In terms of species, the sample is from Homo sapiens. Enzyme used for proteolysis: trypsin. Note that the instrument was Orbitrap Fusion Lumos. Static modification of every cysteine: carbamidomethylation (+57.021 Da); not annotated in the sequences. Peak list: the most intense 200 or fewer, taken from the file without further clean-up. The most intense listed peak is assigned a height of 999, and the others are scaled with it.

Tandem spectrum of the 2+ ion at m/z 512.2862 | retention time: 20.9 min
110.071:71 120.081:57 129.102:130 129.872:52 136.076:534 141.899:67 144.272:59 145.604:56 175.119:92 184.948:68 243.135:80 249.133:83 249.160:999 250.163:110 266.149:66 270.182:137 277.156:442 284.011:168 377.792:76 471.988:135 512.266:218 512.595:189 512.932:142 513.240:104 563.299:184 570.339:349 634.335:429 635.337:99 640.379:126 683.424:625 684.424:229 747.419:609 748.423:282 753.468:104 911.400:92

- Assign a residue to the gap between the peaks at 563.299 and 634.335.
  With a residue mass of 71.037, alanine (A) matches the gap of 71.036.

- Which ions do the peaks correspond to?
  - 175.119: y1
- 563.299: y4
- 634.335: y5
- 747.419: y6
- 277.156: b2
- 570.339: y5-CH4SO
- 683.424: y6-CH4SO
- 249.160: a2
- 136.076: Imm-Y
- 250.163: a2 M+1
- 635.337: y5 M+1
- 684.424: y6-CH4SO M+1
- 748.423: y6 M+1

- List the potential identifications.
  YIIAQLM[Oxidation]R 0.98

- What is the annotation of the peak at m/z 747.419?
  The ion y6 accounts for m/z 747.419: the last 6 residues (IAQLMR), charge 1+.

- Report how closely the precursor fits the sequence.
  theoretical_mz=512.2864; error=-0.4 ppm.